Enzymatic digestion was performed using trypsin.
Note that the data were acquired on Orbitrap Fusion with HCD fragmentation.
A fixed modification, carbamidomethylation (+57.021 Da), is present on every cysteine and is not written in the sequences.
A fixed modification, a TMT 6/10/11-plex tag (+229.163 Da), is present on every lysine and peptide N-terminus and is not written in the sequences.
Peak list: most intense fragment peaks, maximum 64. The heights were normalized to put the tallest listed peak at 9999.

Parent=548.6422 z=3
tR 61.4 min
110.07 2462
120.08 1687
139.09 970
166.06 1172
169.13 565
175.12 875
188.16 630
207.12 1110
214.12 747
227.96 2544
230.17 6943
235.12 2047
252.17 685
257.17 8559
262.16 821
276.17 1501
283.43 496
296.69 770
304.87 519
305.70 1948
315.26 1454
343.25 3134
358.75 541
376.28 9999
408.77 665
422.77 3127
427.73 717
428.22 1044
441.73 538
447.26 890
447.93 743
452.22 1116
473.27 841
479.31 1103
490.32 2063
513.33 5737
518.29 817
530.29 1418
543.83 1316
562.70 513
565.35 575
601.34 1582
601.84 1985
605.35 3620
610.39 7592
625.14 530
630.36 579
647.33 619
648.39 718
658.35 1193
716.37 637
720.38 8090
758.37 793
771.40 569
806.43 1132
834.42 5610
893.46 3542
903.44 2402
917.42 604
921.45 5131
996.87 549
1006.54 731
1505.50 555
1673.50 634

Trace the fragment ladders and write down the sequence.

Precursor at m/z 548.6422 and 3+, hence neutral mass 1642.905 Da.

y ladder (C-terminus first), start = water + proton (19.018):
y1 376.28: +357.26 = K(+229.16)
y2 513.33: +137.05 = H
y3 610.39: +97.06 = P
Intact peptide (MH+) less the final y ion: 1033.52 = a stretch that the mass alone does not identify

b series, read from the N-terminus, beginning at a proton (1.007):
b1 343.25: +342.24 = L/I with the terminal +229.16
b2 490.32: +147.07 = F
b3 605.35: +115.03 = D
b4 720.38: +115.03 = D
b5 834.42: +114.04 = N
b6 921.45: +87.03 = S

Given the precursor mass, the b ion at 921.45 and the y ion at 610.39 break bonds that are 113.08 apart: L/I

The matching sequence is IFDDNSIPHK, which has a calculated mass of 1642.908 Da. The ladders do not distinguish L from I.

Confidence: 99%
Ions assigned: 110.07 (immonium H) | 120.08 (immonium F) | 207.12 (internal PH-CO) | 230.17 (tag ion) | 235.12 (internal PH) | 257.17 (y2^2) | 305.70 (y3^2) | 315.26 (a1) | 343.25 (b1) | 376.28 (y1) | 490.32 (b2) | 513.33 (y2) | 605.35 (b3) | 610.39 (y3) | 720.38 (b4) | 806.43 (a5) | 834.42 (b5) | 893.46 (a6) | 903.44 (b6-H2O) | 921.45 (b6)